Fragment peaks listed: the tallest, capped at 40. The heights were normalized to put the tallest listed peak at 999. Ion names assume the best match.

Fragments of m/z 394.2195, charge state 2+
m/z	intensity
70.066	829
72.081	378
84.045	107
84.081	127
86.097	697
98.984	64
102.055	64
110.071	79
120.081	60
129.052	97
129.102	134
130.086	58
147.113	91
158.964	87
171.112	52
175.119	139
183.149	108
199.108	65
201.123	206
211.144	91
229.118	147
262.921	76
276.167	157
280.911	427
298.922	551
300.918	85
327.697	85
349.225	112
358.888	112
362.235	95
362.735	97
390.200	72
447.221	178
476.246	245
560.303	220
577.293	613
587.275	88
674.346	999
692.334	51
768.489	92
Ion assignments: y1 175.12, y2 276.17, y4 476.25, y5 577.29, y6 674.35, b2 211.14, a2 183.15, internal PT-CO 171.11, internal PT 199.11, Imm-P 70.07, Imm-E-H2O 84.05, Imm-L/I 86.10, Imm-E 102.06
Match: LPTAETR [very high]
Modified residues: none
Molecular formula: C33H58N10O12
Calculated mass: 786.4236 Da
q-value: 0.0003
Neutral mass: 786.424 Da
Order not fixed by the main ion series: A4-E5

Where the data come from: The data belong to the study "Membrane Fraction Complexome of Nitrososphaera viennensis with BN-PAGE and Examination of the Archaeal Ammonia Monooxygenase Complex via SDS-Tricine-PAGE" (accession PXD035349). The sample under study is from Nitrososphaera viennensis EN76. Digestion: trypsin. Note that the instrument was Q Exactive HF. Fragments with a clear isotope pattern were recalculated as singly charged ions.